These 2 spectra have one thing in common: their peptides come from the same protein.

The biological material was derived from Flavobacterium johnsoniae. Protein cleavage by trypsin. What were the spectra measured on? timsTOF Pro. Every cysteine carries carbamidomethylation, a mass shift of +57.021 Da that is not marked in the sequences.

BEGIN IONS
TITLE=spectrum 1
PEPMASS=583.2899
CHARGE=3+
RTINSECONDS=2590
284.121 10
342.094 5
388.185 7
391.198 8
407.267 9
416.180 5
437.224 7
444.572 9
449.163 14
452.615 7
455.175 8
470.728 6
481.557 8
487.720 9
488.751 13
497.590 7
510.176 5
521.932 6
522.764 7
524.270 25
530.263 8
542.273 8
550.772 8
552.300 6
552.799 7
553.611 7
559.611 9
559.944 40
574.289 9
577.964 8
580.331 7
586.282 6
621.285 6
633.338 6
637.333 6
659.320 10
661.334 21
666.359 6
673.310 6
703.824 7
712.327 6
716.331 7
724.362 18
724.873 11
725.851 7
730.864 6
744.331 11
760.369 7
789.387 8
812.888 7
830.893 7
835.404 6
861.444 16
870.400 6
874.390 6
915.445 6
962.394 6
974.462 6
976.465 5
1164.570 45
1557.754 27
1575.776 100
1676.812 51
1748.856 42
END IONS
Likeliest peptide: ATEDDLKNSLHFETK
Certainty: secure, 99%
Alternatives: nothing close
Peak assignments: 1575.776 y13 | 1676.812 y14 | 1557.754 y13-H2O | 524.270 y4 | 661.334 y5 | 861.444 y7 | 284.121 b3-H2O | 487.720 b9²⁺ | 559.611 y14³⁺ | 552.799 y9²⁺ M+1 | 552.300 y9²⁺ | 666.359 y11²⁺ | 870.400 b8-NH3

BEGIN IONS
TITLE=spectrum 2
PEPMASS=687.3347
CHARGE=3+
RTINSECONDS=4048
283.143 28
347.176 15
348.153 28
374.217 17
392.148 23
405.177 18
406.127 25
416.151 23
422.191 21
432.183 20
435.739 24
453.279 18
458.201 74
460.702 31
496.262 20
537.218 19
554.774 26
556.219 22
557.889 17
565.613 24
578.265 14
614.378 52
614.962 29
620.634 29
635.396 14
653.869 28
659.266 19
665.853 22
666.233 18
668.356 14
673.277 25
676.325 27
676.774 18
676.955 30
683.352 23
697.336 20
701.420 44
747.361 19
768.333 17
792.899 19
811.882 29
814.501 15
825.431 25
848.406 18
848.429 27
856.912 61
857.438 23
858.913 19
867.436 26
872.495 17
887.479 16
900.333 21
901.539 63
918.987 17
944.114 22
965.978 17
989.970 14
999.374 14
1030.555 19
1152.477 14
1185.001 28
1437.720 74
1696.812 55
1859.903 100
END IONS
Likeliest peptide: EAFQFYDEESLSPLKEK
Certainty: secure, 99%
Alternatives: nothing close
Peak assignments: 1859.903 y15 | 1437.720 y12 | 458.201 b4-H2O | 901.539 y8 | 856.912 y14²⁺ | 614.378 y5 | 701.420 y6 | 348.153 b3 | 792.899 y13²⁺ | 848.406 y14-NH3²⁺ | 965.978 y16²⁺ | 768.333 b6-H2O | 814.501 y7

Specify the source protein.
Helix-turn-helix domain-containing protein (SAMN05444388_108178, A0A1M5RKF6).

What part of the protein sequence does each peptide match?
ATEDDLKNSLHFETK (445-459), EAFQFYDEESLSPLKEK (725-741).

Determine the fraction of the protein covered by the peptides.
The sequence coverage is 32 of 759 residues, equal to 4%.